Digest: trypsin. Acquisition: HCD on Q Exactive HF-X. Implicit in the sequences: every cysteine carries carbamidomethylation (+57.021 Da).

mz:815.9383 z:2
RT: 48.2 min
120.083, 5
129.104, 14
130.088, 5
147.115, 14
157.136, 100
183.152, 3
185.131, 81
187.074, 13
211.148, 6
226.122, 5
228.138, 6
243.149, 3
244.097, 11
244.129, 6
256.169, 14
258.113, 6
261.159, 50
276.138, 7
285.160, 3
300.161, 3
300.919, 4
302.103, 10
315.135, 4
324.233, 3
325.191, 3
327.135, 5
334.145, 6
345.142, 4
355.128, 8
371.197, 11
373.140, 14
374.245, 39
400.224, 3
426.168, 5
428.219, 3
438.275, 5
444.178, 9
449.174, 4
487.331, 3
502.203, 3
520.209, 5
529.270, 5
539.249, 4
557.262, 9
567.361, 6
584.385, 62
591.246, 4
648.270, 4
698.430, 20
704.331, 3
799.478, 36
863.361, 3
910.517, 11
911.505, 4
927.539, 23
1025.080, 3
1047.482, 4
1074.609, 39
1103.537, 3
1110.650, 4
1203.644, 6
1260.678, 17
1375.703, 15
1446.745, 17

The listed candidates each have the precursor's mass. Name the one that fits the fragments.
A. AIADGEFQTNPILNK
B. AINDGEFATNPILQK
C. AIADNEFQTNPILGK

AIADGEFQTNPILNK, labeled A.

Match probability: 99%
Peak labels:
- 120.083: imm(F)
- 129.104: y1-H2O
- 130.088: y1-NH3
- 147.115: y1
- 157.136: a2
- 183.152: int(PI-CO)
- 185.131: b2
- 187.074: int(AD)
- 211.148: int(PI)
- 228.138: int(LN)
- 243.149: y2-H2O
- 244.097: int(ADG)
- 244.129: y2-NH3
- 256.169: b3
- 261.159: y2
- 276.138: int(FQ)
- 300.161: int(IAD)
- 302.103: int(DGE)
- 324.233: int(PIL)
- 325.191: int(NPI)
- 334.145: int(GEF)
- 371.197: b4
- 373.140: int(ADGE)
- 374.245: y3
- 400.224: a5
- 428.219: b5
- 438.275: int(NPIL)
- 449.174: int(DGEF)
- 487.331: y4
- 529.270: a6
- 539.249: b6-H2O
- 557.262: b6
- 567.361: y5-NH3
- 584.385: y5
- 698.430: y6
- 704.331: b7
- 799.478: y7
- 910.517: y8-NH3
- 927.539: y8
- 1047.482: b10
- 1074.609: y9
- 1203.644: y10
- 1260.678: y11
- 1375.703: y12
- 1446.745: y13